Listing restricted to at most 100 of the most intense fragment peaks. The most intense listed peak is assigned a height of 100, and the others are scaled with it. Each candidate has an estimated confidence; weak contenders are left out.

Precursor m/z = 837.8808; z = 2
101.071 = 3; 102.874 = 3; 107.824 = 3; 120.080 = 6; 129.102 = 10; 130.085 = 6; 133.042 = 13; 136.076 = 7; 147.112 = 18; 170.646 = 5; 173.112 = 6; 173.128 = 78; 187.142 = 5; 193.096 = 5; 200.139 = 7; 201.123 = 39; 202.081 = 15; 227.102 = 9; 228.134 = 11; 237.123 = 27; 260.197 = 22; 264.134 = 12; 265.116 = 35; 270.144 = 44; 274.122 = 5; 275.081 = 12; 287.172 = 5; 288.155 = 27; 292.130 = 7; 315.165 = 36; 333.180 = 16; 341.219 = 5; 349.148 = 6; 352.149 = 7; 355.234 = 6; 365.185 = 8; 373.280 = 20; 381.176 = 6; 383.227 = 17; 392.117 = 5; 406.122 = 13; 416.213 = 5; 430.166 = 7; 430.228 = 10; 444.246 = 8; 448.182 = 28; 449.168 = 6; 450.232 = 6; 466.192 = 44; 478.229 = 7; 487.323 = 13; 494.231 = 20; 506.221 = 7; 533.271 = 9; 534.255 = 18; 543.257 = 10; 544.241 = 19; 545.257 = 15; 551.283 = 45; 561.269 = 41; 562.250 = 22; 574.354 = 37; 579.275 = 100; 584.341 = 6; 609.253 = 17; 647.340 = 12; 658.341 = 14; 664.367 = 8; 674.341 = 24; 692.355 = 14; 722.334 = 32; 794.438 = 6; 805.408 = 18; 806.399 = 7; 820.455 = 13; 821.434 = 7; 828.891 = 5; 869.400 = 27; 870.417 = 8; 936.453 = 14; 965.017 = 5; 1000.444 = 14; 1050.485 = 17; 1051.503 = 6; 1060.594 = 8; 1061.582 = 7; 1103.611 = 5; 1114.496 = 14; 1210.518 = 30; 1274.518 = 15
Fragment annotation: 147.112: y1 +K, 365.185: y3 +M[+15.9949]A, 494.231: y4 +E, 609.253: y5 +D, 722.334: y6 +L, 869.400: y7 +F, 1000.444: y8 +M, 1114.496: y9 +N, 1274.518: y10 +C[+57.0215], 201.123: b2 +SL, 288.155: b3 +S, 561.269: b5 +LC[+57.0215], 129.102: y1-H2O, 130.085: y1-NH3, 200.139: y2-H2O, 430.228: y4-CH4SO, 545.257: y5-CH4SO, 658.341: y6-CH4SO, 805.408: y7-CH4SO, 936.453: y8-CH4SO, 1050.485: y9-CH4SO, 1210.518: y10-CH4SO, 270.144: b3-H2O, 383.227: b4-H2O, 543.257: b5-H2O, 173.128: a2, 533.271: a5, 406.122: int. C[+57.0215]NM, 120.080: Imm-F, 133.042: Imm-C(cam)
Proposed peptides:
- SLSLC[+57.0215]NMFLDEM[+15.9949]AK | 99%
PTMs: carbamidomethylation on C5 and oxidation on M12 | Calculated mass: 1673.7463 Da | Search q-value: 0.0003

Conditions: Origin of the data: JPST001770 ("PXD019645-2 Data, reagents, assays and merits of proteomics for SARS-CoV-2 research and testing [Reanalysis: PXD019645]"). The protein sample was treated with trypsin for digestion. The instrument in this experiment was Orbitrap Fusion Lumos.